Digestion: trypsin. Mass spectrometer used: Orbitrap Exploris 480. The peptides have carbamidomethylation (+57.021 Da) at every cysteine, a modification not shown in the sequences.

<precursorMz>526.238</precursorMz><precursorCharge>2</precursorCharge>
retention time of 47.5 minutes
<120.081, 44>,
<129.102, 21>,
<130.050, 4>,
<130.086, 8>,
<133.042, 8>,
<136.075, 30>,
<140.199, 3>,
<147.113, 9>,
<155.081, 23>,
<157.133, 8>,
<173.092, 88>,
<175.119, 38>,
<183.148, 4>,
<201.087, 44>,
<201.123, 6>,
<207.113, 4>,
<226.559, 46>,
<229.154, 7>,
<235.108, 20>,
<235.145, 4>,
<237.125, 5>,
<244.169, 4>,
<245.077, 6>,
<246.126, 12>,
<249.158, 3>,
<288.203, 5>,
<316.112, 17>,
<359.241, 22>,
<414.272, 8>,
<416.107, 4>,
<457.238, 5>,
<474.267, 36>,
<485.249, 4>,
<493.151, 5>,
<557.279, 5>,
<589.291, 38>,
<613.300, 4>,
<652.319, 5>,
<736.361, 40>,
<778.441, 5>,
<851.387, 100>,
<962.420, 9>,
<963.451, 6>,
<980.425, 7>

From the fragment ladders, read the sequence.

The precursor, m/z 526.238 with charge state 2+, has neutral mass 1050.461 Da.

y-ion ladder, read starting at the C-terminus, from H2O plus a proton (19.018):
y1 175.119: +156.101 = R
y2 288.203: +113.084 = L/I
y3 359.241: +71.038 = A
y4 474.267: +115.026 = D
y5 589.291: +115.024 = D
y6 736.361: +147.070 = F
y7 851.387: +115.026 = D
y8 980.425: +129.038 = E
MH+ exceeds the last y ion by 71.04, corresponding to A

b ladder (N-terminus first), start = proton (1.007):
b2 201.087: +200.080 = maybe A + E; order not shown
b3 316.112: +115.025 = D

The peptide assignment is AEDFDDALR, for which the calculated mass is 1050.462 Da. The mass differences alone cannot distinguish L from I.

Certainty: very strong, 99%
Ions assigned:
851.39  y7
173.09  a2
201.09  b2
120.08  immonium F
736.36  y6
589.29  y5
175.12  y1
474.27  y4
359.24  y3
316.11  b3
962.42  y8-H2O
980.43  y8
245.08  int. ED
288.20  y2
457.24  y4-NH3